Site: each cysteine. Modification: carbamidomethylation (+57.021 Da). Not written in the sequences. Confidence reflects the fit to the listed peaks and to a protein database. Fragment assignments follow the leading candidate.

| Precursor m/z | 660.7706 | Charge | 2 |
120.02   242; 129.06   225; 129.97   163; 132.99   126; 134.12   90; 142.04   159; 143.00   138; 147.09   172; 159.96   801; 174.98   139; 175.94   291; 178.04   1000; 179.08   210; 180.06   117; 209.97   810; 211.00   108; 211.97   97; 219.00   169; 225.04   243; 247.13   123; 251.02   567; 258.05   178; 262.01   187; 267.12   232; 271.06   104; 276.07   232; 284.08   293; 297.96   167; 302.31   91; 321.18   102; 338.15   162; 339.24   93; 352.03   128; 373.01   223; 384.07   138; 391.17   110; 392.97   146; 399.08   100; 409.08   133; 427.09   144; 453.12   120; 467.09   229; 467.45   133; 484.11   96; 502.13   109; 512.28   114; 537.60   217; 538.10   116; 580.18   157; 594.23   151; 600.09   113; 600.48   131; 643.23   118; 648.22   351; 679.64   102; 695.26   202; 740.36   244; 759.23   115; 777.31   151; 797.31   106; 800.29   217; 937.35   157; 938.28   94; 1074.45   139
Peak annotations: y(1) +K 147.09; y(2) +E 276.07; y(3) +D 391.17; y(5) +PC 648.22; y(6) +E 777.31; y(7) +C 937.35; y(8) +H 1074.45; b(2) +FV 247.13; b(3) +H 384.07; y(1)-H2O 129.06; y(6)-H2O 759.23; a(2) 219.00; y(7) M+1 938.28
Proposed sequence: FVHCEPCDEK
How sure: 99%
PTMs: only the fixed ones
Theoretical neutral mass: 1319.5275 Da
Precursor error: -0.6 ppm
Backbone bonds with an ion: 7 of 9
Order taken from the database: F1-V2, P6-C7

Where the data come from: Digested with trypsin. Which fragmentation method? HCD. Fragment tolerance: 0.5 m/z.